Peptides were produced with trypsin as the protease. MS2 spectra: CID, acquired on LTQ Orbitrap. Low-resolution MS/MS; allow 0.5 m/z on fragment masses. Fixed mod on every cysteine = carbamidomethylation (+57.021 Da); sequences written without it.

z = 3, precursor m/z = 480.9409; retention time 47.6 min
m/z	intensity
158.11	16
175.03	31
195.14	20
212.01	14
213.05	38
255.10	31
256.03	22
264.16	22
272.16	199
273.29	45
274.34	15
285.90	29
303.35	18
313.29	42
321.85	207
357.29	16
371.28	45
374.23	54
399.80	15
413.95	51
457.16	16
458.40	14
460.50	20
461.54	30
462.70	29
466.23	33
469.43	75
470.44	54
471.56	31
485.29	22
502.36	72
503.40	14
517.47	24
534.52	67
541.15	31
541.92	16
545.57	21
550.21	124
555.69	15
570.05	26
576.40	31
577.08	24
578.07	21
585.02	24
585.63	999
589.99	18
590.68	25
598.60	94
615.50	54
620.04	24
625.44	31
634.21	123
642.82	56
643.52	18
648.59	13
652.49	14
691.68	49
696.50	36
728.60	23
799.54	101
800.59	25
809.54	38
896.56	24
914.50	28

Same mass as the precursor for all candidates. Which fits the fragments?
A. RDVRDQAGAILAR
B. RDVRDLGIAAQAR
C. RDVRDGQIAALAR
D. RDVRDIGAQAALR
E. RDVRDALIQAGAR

Candidate E, RDVRDALIQAGAR.

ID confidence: near certain
Peak labels: 585.63 -> y11 2+ | 321.85 -> b5 2+ | 272.16 -> b2 | 634.21 -> b12 2+ or y12-H2O 2+ | 799.54 -> y8 | 598.60 -> b11 2+ | 502.36 -> y5 | 534.52 -> b9 2+ | 615.50 -> y6 | 374.23 -> y4 | 413.95 -> b7 2+ | 371.28 -> b3 | 914.50 -> y9 | 570.05 -> b10 2+ | 800.59 -> y8 iso1 | 896.56 -> y9-H2O | 728.60 -> y7 | 485.29 -> y5-NH3 | 503.40 -> y5 iso1